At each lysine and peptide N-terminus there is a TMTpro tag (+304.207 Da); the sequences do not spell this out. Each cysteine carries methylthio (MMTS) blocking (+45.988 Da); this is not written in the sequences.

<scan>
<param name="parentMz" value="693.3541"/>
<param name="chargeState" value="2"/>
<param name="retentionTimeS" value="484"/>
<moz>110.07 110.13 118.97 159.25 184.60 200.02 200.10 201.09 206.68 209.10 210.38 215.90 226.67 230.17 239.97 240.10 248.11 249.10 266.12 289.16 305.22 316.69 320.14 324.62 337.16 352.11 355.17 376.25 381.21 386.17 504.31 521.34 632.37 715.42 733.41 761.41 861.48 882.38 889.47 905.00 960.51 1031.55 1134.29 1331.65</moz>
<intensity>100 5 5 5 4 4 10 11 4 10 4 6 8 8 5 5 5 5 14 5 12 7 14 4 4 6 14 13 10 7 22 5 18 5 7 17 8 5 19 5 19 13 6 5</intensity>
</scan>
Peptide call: AQQEQAAHQA (almost certain)
Modifications: only the fixed ones
Elemental formula: C51[13C]7H93N17[15N]2O20
Calculated mass: 1384.7020 Da
Intensity explained: 68%
Cleavages seen: 7 of 9
Protein match: Transforming acidic coiled-coil-containing protein 2 (TACC2, O95359)
Stretches of unproven order: H8-A10
Matched peaks: 355.17 = y3 +HQA | 376.25 = b1 +A | 504.31 = b2 +Q | 632.37 = b3 +Q | 761.41 = b4 +E | 889.47 = b5 +Q | 960.51 = b6 +A | 1031.55 = b7 +A | 200.10 = y2-H2O | 201.09 = y2-NH3 | 337.16 = y3-H2O | 733.41 = a4 | 861.48 = a5 | 209.10 = internal AH | 266.12 = internal HQ | 386.17 = internal QQE | 110.07 = Imm-H | 305.22 = intact tag

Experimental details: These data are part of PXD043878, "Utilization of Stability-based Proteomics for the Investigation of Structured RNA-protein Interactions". The sample was obtained from Homo sapiens. The sample: strain: LNCaP; material: nuclear lysate. Cleaved with trypsin. MS instrument: Orbitrap Exploris 480 | fragmentation: HCD.